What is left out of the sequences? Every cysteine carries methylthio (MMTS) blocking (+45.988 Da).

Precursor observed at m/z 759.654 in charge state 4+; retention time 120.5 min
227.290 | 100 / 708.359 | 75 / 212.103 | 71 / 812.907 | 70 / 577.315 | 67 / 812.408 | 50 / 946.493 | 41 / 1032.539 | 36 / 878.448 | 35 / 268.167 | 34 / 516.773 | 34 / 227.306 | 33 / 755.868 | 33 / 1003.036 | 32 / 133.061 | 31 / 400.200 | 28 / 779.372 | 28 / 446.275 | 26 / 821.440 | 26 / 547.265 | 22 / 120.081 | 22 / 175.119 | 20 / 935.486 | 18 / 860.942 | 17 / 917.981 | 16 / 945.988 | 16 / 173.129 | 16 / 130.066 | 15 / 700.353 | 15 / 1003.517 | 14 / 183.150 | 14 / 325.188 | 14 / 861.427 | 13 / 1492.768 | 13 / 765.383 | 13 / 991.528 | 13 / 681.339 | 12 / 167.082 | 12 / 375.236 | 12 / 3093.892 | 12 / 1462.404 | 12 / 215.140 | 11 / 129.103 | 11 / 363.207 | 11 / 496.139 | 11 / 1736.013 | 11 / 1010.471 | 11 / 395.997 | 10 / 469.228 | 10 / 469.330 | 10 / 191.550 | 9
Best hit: VYHFWQVDLGHQLPIGLPNIMMAVTR
Conf.: good
Modified residues: none
Elemental formula: C141H215N37O34S2
Theoretical neutral mass: 3034.5674 Da
Share of listed intensity explained: 48%
Peak labels:
- 120.081: F immonium
- 175.119: y1
- 268.167: int PIG
- 325.188: int LPN
- 375.236: y3
- 400.200: b3
- 446.275: y4
- 516.773: y9^2+
- 547.265: b4
- 577.315: y5
- 708.359: y6
- 755.868: b12^2+
- 812.408: b13^2+
- 812.907: b13^2+ isotope
- 821.440: y7
- 860.942: b14^2+
- 935.486: y8
- 945.988: b16^2+
- 1032.539: y9

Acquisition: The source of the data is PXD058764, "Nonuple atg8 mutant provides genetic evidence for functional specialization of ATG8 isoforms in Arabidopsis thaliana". The sample comes from Arabidopsis thaliana. Seedlings in ½ MS or nitrogen-free ½ MS overnight, 50 µM biotin 1 h; streptavidin pull-down, on-bead trypsin digestion; nanoLC C18 120 min gradient, Orbitrap Exploris 480 DDA with FAIMS (CV −45/−60/−75 V). Experimental condition: strain: Col-0; material: seedlings, 7-day-old; extract: streptavidin pull-down of biotinylated proteins, on-bead trypsin digest. The proteins had been digested by trypsin. The peptide ions were fragmented by HCD; the mass spectrometer was Orbitrap Exploris 480.